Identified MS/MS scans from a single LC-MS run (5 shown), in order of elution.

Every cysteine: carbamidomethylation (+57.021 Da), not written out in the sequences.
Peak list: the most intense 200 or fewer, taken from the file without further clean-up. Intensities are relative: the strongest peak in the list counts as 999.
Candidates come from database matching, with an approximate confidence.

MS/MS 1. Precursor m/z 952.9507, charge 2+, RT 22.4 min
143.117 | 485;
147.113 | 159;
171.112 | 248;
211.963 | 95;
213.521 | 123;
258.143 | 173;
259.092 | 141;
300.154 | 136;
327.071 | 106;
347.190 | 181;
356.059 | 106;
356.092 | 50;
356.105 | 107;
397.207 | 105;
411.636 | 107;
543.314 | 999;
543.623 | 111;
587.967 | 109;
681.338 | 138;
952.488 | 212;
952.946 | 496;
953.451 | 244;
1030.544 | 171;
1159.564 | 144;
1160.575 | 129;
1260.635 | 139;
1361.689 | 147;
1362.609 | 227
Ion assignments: y5 (543.31), p^2 (952.95), a2 (143.12), b2 (171.11), p^2 M+1 (953.45), b12 (1362.61), y3 (347.19), y2-H2O (258.14), y9 (1030.54), y1 (147.11), y12 (1361.69), y10 (1159.56), int(EE) (259.09), y11 (1260.64), y12^2 (681.34), b3 (300.15), y10 M+1 (1160.58), int(EPVA) (397.21)
Match: GLEEDTTETEKEPVAEK
ID confidence: almost certain, 99%
Backbone bonds with an ion: 9 of 16
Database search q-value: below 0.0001

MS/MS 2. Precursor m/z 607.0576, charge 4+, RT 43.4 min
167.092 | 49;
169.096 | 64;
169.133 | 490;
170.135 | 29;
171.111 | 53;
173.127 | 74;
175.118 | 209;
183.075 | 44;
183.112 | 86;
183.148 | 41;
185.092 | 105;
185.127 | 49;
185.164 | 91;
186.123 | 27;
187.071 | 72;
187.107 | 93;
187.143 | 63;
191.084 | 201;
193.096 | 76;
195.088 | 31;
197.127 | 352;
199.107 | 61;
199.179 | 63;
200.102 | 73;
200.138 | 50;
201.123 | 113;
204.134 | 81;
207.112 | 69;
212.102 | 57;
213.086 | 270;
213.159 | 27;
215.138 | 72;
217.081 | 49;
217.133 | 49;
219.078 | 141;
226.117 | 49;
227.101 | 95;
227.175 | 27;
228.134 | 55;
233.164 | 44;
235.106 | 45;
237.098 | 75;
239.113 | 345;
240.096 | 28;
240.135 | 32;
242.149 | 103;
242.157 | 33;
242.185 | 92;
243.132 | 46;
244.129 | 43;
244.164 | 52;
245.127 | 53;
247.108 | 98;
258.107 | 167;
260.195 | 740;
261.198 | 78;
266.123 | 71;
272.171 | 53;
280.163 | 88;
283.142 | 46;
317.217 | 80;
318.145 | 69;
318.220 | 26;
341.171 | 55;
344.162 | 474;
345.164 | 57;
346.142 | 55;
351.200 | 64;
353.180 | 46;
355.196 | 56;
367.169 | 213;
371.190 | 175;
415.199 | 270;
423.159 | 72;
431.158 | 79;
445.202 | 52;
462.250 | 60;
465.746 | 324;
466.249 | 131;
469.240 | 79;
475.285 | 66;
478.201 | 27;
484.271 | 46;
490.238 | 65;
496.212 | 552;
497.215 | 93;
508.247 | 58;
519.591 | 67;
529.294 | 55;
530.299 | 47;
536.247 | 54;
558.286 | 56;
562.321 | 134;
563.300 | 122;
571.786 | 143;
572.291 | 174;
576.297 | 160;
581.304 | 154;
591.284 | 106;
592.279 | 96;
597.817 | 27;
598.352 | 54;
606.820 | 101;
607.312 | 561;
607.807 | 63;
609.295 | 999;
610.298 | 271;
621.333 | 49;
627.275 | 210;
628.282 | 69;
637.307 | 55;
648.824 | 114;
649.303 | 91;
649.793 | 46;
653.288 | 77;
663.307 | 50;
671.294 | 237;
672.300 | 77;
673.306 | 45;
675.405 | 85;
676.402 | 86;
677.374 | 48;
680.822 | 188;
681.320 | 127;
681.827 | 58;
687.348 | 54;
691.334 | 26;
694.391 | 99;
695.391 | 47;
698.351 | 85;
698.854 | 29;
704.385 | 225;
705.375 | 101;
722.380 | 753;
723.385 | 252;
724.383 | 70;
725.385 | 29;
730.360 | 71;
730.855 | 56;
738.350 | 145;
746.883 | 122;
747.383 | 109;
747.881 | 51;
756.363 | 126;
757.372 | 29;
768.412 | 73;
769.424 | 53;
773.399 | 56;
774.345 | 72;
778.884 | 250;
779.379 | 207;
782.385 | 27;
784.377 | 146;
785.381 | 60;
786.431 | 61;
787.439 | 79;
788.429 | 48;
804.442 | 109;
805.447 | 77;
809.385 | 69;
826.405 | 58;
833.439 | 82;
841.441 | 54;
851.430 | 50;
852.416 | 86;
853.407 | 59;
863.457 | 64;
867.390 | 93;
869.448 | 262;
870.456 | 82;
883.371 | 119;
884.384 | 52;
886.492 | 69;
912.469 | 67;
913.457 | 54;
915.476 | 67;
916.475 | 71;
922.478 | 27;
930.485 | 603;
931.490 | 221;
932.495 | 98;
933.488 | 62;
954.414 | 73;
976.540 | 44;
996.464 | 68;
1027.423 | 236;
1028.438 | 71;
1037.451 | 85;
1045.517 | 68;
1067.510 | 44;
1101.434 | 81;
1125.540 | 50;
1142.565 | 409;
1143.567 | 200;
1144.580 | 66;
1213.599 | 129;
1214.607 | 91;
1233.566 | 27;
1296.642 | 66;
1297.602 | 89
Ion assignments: b5 (609.30), b6 (722.38), y2 (260.20), y8 (930.49), b4 (496.21), int(PV-CO) (169.13), int(PVM[Oxidation]) (344.16), y10 (1142.57), int(PV) (197.13), b2 (239.11), y8^2 (465.75), b5 M+1 (610.30), int(PD) (213.09), int(PVM[Oxidation]A) (415.20), b7 (869.45), b6 M+1 (723.39), y14^2 (778.88), int(PEKNSD) (671.29), y6 (704.39), y8 M+1 (931.49), b3 (367.17), int(PVM[Oxidation]APD) (627.28), y14^2 M+1 (779.38), int(M[Oxidation]A-CO) (191.08), y10 M+1 (1143.57), y12^2 (680.82), int(QEL) (371.19), y10^2 M+1 (572.29), int(QE) (258.11), y5 (576.30), a5 (581.30), y10^2 (571.79), int(M[Oxidation]A) (219.08), y8^2 M+1 (466.25), y11 (1213.60), int(PDPEKN) (681.32), y14-CH4SO^2 (746.88), y12-CH4SO^2 (648.82), y14-CH4SO^2 M+1 (747.38), b5-H2O (591.28), int(PD-CO) (185.09), int(VM[Oxidation]) (247.11), y8 M+2 (932.50), int(PE) (227.10), b4 M+1 (497.22), y2-H2O (242.19), y11 M+1 (1214.61), y15^2 (852.42), y7 (833.44), b7 M+1 (870.46), int(M[Oxidation]APD) (431.16), int(PEKN) (469.24), y2 M+1 (261.20), int(PEKNSD) M+1 (672.30), int(EL-CO) (215.14), int(HQ) (266.12), y13^2 (730.36), b6 M+2 (724.38), int(VM[Oxidation]A) (318.15), int(PVM[Oxidation]APD) M+1 (628.28), y9 (1045.52), y14^3 (519.59), y8-H2O (912.47), y10 M+2 (1144.58), y12-CH4SO (1296.64), int(AP) (169.10), int(LI-CO) (199.18), int(PE-CO) (199.11), y4 (462.25), int(HQEL) (508.25), int(PVM[Oxidation]) M+1 (345.16), y5-H2O (558.29), int(PEK) (355.20), y8-NH3 (913.46), int(FP) (245.13), int(KNSD) (445.20), y14-CH4SO^2 M+2 (747.88), y10-NH3 (1125.54), b7-H2O (851.43), int(FP-CO) (217.13), int(EL) (243.13), b6-NH3^2 (353.18), int(PEKNSD) M+2 (673.31), int(PV-CO) M+1 (170.14), b6 M+3 (725.39), b4-NH3^2 (240.10), b4-H2O (478.20), int(LI) (227.18)
Match: THQELIFPVM[Oxidation]APDPEKNSDIK
ID confidence: almost certain, 99%
Backbone bonds with an ion: 17 of 20
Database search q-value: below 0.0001
Probably co-isolated: GALLKDSTVQELSGTGLK, charge 3, m/z 606.34; its peaks: b3 (242.15), y3 (317.22), y5 (475.29), y6 (562.32), b6 (598.35), y7 (675.41), b8 (786.43), y8 (804.44)

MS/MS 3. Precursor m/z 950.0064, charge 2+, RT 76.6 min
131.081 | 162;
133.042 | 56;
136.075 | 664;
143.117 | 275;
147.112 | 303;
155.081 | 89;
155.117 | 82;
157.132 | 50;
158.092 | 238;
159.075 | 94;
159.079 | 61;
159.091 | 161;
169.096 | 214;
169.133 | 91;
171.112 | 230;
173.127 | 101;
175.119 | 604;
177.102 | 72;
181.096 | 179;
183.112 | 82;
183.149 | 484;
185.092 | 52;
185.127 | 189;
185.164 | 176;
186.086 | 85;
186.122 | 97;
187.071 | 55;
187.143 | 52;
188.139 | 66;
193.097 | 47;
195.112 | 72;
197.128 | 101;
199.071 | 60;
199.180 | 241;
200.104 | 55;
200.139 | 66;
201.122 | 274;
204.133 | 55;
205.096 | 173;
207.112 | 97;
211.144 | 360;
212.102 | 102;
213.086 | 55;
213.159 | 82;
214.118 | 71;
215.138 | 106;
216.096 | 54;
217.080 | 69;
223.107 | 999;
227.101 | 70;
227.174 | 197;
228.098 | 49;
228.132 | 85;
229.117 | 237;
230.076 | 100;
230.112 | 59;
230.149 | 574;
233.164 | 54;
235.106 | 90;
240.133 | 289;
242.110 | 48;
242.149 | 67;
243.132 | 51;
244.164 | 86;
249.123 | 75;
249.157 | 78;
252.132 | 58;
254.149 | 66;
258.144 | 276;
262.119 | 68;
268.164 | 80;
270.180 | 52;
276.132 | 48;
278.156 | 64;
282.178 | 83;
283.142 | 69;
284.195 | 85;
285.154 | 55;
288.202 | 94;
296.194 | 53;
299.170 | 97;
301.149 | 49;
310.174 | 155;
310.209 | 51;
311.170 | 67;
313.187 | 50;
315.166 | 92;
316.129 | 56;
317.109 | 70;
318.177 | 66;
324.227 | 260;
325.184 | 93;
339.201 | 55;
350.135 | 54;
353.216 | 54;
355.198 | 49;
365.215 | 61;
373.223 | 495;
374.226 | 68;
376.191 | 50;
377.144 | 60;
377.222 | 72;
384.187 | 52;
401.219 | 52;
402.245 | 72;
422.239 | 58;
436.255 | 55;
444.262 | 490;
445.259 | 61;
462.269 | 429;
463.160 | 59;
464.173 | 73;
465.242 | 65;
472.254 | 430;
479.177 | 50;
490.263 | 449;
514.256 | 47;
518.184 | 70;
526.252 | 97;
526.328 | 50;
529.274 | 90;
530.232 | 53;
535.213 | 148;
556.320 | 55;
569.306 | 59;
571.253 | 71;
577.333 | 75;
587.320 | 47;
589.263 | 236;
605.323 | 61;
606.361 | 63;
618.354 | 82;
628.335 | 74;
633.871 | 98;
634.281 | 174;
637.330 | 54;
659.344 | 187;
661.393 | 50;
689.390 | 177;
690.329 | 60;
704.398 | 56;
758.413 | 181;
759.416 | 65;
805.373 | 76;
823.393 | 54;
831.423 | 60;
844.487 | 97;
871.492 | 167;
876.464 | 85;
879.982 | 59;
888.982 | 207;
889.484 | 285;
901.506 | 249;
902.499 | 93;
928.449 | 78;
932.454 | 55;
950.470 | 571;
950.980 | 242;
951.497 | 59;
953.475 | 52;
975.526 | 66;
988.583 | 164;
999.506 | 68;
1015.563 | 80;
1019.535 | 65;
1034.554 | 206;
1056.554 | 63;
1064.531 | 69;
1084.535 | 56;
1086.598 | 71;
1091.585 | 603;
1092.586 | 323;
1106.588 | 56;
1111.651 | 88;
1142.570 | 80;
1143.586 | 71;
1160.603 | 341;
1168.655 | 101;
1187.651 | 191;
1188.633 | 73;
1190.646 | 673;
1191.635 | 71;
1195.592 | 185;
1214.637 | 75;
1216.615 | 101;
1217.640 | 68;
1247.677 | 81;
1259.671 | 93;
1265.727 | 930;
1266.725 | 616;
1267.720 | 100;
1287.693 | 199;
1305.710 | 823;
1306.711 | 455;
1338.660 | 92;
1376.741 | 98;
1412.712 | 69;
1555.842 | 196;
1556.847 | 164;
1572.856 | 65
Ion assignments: y13 (1265.73), y13 M+1 (1266.73), a3 (230.15), y1 (147.11), b3-H2O (240.13), b3 (258.14), a2 (143.12), y9 (901.51), b2 (171.11), b6 (634.28), y12 (1168.66), y13 M+2 (1267.72), y8 (844.49), y11 (1111.65), y5 (577.33), y3 (377.22), y2 (278.16), y11^2 (556.32)
Match: VASDNFPGPLGPVASLVMK
ID confidence: almost certain, 99%
Backbone bonds with an ion: 11 of 18
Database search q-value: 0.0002
Probably co-isolated: SFEDYVGQVLTVCDLR, charge 2, m/z 950.96; its peaks: y1 (175.12), b2 (235.11), y2 (288.20), b4 (479.18), y8 (975.53), y10 (1160.60), y11 (1259.67), b12 (1338.66)

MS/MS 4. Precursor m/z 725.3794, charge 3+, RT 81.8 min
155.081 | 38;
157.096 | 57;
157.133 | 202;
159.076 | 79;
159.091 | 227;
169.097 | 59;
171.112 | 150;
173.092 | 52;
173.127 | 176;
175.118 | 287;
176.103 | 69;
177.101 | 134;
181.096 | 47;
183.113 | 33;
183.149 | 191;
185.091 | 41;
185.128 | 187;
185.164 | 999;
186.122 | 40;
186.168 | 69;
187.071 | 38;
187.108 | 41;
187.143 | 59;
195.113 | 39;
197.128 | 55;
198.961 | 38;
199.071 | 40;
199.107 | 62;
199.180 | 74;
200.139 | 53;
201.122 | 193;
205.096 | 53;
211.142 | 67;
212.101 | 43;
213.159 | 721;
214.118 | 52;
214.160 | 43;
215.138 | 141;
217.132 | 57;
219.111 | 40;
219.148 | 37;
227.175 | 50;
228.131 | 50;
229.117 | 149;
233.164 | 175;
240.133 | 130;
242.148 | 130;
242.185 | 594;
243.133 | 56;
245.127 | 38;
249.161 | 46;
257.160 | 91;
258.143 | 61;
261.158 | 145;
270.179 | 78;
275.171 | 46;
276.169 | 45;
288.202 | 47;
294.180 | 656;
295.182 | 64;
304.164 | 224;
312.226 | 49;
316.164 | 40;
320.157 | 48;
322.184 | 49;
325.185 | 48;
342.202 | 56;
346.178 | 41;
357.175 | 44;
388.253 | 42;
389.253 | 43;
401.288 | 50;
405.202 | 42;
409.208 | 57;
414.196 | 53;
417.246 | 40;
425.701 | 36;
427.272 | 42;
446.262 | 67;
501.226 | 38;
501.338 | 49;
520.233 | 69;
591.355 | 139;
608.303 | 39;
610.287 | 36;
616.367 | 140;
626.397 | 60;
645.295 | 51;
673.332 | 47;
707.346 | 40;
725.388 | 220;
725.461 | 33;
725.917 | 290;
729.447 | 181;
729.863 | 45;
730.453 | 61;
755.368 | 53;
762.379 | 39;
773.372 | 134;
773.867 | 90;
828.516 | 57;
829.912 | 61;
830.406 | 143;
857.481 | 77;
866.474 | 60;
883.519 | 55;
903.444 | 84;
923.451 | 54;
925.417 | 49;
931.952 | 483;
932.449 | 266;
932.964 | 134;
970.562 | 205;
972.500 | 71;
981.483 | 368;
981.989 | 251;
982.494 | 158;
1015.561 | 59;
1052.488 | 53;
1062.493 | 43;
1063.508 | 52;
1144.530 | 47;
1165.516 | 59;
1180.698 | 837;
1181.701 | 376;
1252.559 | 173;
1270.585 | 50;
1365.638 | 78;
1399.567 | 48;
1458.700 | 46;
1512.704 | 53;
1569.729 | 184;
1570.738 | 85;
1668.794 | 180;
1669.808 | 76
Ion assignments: a2 (185.16), b2 (213.16), y2 (294.18), y16^2 (931.95), y17^2 (981.48), y16^2 M+1 (932.45), y17^2 M+1 (981.99), int(VGF) (304.16), y17^2 M+2 (982.49), y13^2 (773.37), y13^2 M+1 (773.87), y15^2 (903.44), int(LVG) (270.18), y17-H2O^2 (972.50), a2 M+1 (186.17), y2 M+1 (295.18), y14^2 (829.91), y3 (409.21), y16-NH3^2 (923.45), b3 (312.23), y12 (1458.70), y12^2 (729.86), y2-H2O (276.17), b2 M+1 (214.16), int(LVGF) (417.25)
Match: VLVGFLSNFLREEGGFDFK
ID confidence: highly likely, 90%
Backbone bonds with an ion: 8 of 18
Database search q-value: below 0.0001

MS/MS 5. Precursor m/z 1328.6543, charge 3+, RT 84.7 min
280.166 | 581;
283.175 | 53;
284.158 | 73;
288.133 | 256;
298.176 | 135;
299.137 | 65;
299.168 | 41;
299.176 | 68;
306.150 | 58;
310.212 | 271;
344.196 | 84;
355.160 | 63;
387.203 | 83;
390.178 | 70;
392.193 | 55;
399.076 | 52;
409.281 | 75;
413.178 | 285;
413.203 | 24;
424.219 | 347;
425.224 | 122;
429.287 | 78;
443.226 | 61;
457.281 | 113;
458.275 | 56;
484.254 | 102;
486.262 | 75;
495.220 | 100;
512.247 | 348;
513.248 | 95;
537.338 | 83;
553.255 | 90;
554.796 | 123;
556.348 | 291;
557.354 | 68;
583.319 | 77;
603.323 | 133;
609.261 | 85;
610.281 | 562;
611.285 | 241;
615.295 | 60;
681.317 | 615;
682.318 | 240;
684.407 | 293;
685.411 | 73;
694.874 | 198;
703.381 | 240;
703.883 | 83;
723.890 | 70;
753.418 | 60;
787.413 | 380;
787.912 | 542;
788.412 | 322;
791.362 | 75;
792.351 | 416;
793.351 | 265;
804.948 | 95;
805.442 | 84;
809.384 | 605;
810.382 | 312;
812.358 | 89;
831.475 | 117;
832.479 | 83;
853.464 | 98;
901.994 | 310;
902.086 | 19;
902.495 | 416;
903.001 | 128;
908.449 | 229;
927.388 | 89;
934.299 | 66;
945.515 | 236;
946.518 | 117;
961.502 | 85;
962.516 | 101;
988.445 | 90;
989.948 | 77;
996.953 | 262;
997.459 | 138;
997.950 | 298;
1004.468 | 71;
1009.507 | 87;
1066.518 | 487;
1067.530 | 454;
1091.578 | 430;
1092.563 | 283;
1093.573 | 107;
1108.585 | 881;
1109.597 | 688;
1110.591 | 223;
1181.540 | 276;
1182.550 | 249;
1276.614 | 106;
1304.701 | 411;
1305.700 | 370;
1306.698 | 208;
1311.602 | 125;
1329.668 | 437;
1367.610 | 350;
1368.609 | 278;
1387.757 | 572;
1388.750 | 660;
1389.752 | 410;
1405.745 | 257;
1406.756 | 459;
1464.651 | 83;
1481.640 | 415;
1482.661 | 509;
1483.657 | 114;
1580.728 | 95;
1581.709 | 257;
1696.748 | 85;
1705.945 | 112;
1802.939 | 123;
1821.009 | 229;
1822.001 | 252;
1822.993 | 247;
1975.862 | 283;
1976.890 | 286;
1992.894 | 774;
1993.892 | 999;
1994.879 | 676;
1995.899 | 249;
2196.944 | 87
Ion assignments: y19 M+1 (1993.89), b9 (1108.59), y19 (1992.89), b9 M+1 (1109.60), y19 M+2 (1994.88), b12-NH3 (1388.75), y6 (681.32), y7 (809.38), int(PVT-H2O) (280.17), b12-H2O (1387.76), y5 (610.28), y10 (1066.52), y10 M+1 (1067.53), y7-NH3 (792.35), y14 (1481.64), b11 (1304.70), b12-NH3 M+1 (1389.75), b11 M+1 (1305.70), y13 (1367.61), int(PSNNV) (512.25), y3 (424.22), y7 M+1 (810.38), b6 (684.41), b5 (556.35), int(PSNN) (413.18), y19-NH3 (1975.86), y13 M+1 (1368.61), y11 (1181.54), int(PVL) (310.21), y7-NH3 M+1 (793.35), y19^2 (996.95), b12 (1405.75), int(TW) (288.13), y19 M+3 (1995.90), y11 M+1 (1182.55), y5 M+1 (611.29), y6 M+1 (682.32), b8 (945.52), y8 (908.45), b9 M+2 (1110.59), b11 M+2 (1306.70), y19^2 M+1 (997.46), int(PVT) (298.18), y3 M+1 (425.22), b8 M+1 (946.52), b7 (831.48), b4 (457.28), int(PVTW) (484.25), y15 (1580.73), int(PSNNV) M+1 (513.25), y4 (553.26), y19-NH3^2 (988.45), y9 (1009.51), b3 (344.20), int(PVLVQ) (537.34), b7 M+1 (832.48), int(VTW) (387.20), a4 (429.29), y7-H2O (791.36), int(PVLV) (409.28), b6 M+1 (685.41), int(QFN) (390.18), b5 M+1 (557.35), int(PSN) (299.14)
Match: FPVLVQFNYPVTWVVTTPSNNVNGEDGTVQAGEYNK
ID confidence: almost certain, 99%
Backbone bonds with an ion: 22 of 35
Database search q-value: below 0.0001

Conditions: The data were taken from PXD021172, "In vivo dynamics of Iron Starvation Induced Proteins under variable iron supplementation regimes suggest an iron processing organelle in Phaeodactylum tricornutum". Species sampled: Phaeodactylum tricornutum. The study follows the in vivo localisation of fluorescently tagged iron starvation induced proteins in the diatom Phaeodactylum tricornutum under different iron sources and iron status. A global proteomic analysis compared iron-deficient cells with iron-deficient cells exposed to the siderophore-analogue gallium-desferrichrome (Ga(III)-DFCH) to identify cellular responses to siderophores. The sample: material: cells. The protease used was trypsin. Measured on Q Exactive Plus.